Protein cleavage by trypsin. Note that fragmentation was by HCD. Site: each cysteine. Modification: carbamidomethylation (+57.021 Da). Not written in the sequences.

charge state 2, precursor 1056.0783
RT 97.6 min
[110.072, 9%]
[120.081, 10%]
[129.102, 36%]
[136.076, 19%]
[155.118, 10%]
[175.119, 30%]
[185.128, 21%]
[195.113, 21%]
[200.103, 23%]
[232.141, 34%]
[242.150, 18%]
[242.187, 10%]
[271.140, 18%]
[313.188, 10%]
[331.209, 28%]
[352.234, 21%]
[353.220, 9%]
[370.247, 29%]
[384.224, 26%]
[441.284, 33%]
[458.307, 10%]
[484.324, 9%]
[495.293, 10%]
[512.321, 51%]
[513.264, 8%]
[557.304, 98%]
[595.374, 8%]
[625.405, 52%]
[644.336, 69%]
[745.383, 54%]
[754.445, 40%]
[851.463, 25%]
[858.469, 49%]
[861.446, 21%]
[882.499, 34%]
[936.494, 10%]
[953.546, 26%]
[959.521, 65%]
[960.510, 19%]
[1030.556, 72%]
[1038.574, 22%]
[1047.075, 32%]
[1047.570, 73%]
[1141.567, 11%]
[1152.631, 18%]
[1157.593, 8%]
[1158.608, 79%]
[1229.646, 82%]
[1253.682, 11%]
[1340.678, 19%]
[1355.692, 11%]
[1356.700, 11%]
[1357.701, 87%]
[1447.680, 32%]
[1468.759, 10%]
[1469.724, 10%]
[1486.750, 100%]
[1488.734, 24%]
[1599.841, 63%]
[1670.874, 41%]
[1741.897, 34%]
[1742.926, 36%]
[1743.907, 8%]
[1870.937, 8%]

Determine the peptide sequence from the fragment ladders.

With m/z 1056.0783 and charge 2+, the precursor has a neutral mass of 2110.142 Da.

With water plus a proton (19.018) as the starting point, the y ladder from the C-terminus reads:
y1 175.119: +156.101 = R
y2 232.141: +57.022 = G
y3 331.209: +99.068 = V
y5 557.304: +226.095 = tentatively E + P, order unknown
y6 644.336: +87.032 = S
y7 745.383: +101.047 = T
y8 858.469: +113.086 = L/I
y9 959.521: +101.052 = T
y10 1030.556: +71.035 = A
y11 1158.608: +128.052 = Q
y12 1229.646: +71.038 = A
y13 1357.701: +128.055 = Q
y14 1486.750: +129.049 = E
y15 1599.841: +113.091 = L/I
y16 1670.874: +71.033 = A
y17 1741.897: +71.023 = A
From the final y ion to the whole peptide (MH+): 369.25 = a gap of unknown composition

Stepping through the b ions from the N-terminus, beginning from a proton (1.007):
b2 242.187: +241.180 = tentatively K + L/I, order unknown
b3 370.247: +128.060 = Q
b4 441.284: +71.037 = A
b5 512.321: +71.037 = A
b6 625.405: +113.084 = L/I
b7 754.445: +129.040 = E
b8 882.499: +128.054 = Q
b9 953.546: +71.047 = A
b11 1152.631: +199.085 = tentatively A + Q, order unknown
b12 1253.682: +101.051 = T

Putting the steps together: (241.180 Da)QAALEQAQATLTS(226.095 Da)VGR. This is not a full sequence. I and L are not distinguished.

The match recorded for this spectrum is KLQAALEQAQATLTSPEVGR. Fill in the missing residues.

KL weighs 241.179, for the gap of 241.180.
PE weighs 226.095, for the gap of 226.095.
The whole peptide comes to 2110.138 Da, against 2110.142 measured.

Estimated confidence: near certain
Assigned peaks: y(1) (175.119) | y(2) (232.141) | y(3) (331.209) | y(5) (557.304) | y(6) (644.336) | y(7) (745.383) | y(8) (858.469) | y(9) (959.521) | y(10) (1030.556) | y(11) (1158.608) | y(12) (1229.646) | y(13) (1357.701) | y(14) (1486.750) | y(15) (1599.841) | y(16) (1670.874) | y(17) (1741.897) | b(2) (242.187) | b(3) (370.247) | b(4) (441.284) | b(5) (512.321) | b(6) (625.405) | b(7) (754.445) | b(8) (882.499) | b(9) (953.546) | b(11) (1152.631) | b(12) (1253.682) | y(11)-NH3 (1141.567) | y(13)-NH3 (1340.678) | y(14)-H2O (1468.759) | y(14)-NH3 (1469.724) | b(3)-H2O (352.234) | b(3)-NH3 (353.220) | b(5)-NH3 (495.293) | b(19)-NH3²⁺ (960.510) | a(5) (484.324) | precursor-H2O²⁺ (1047.075) | precursor-NH3²⁺ (1047.570) | int AL (185.128) | int QA (200.103) | int LQ (242.150) | int QAA (271.140) | int LQA (313.188) | int LQAA (384.224)